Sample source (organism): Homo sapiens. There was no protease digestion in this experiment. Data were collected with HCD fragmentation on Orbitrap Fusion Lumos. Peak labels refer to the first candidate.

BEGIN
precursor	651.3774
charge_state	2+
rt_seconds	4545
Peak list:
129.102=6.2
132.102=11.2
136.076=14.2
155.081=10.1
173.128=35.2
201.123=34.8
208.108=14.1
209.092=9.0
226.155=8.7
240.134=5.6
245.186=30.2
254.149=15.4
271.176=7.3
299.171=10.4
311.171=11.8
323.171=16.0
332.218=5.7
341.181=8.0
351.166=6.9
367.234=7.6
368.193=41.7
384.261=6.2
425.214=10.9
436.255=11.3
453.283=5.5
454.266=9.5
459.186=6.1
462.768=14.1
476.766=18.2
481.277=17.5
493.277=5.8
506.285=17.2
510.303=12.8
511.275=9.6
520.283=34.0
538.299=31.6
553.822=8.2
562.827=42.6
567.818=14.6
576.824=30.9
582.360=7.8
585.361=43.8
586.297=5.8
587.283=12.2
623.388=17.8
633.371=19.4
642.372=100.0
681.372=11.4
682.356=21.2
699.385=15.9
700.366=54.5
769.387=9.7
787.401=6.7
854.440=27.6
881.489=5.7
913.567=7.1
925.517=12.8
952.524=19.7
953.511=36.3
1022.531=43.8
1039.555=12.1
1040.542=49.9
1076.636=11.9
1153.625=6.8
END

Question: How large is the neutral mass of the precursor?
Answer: 1300.740 Da, the result of (m/z minus 1.00728) times 2.

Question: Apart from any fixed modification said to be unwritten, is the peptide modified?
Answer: No, none to report.

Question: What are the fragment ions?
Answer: {"132.10": "y1", "136.08": "imm. Y", "155.08": "int(PG)", "173.13": "int(SL-CO)", "201.12": "int(SL)", "208.11": "b2-H2O", "209.09": "b2-NH3", "245.19": "y2", "254.15": "int(PGV)", "332.22": "y3", "341.18": "int(PGVS)", "367.23": "int(LPGV)", "454.27": "int(PGVSL)", "459.19": "b4-NH3", "476.77": "b9-H2O++", "520.28": "b10-H2O++", "576.82": "b11-H2O++", "585.36": "y6", "586.30": "b5-H2O", "587.28": "b5-NH3", "642.37": "precursor-H2O++", "699.39": "b6-H2O", "700.37": "b6-NH3", "854.44": "b8-NH3", "913.57": "y9", "952.52": "b9-H2O", "953.51": "b9-NH3", "1039.56": "b10-H2O", "1040.54": "b10-NH3", "1076.64": "y10", "1153.63": "b11-NH3"}

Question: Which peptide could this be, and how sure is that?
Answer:
  QPYSKLPGVSLL - 0.99